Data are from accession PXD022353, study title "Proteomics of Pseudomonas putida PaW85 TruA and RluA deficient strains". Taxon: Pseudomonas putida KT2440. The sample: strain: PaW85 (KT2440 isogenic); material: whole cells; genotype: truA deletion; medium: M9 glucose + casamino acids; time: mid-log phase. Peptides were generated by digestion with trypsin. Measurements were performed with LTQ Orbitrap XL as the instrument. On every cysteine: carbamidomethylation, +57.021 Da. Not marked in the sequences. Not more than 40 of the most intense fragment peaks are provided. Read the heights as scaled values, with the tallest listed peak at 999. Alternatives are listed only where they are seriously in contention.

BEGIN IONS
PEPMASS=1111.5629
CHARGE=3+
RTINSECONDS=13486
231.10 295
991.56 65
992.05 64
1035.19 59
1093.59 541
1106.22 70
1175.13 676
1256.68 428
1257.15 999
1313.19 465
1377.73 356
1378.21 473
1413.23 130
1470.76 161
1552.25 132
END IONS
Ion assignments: b2 = 231.10 | y16++ = 991.56 | y18++ = 1093.59 | y19++ = 1175.13 | y20++ = 1256.68 | y21++ = 1313.19 | y22++ = 1377.73 | y23++ = 1413.23
Likeliest peptide: TEYNAELYYGFHVTNWLTVRPNLQYIK (high, 90%)
Elemental formula: C157H226N38O43; Monoisotopic mass: 3331.6666 Da; Mass error: +0.1 ppm; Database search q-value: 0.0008; From protein: Carbohydrate-selective porin (oprB-I, Q88P34); Residues: 399-425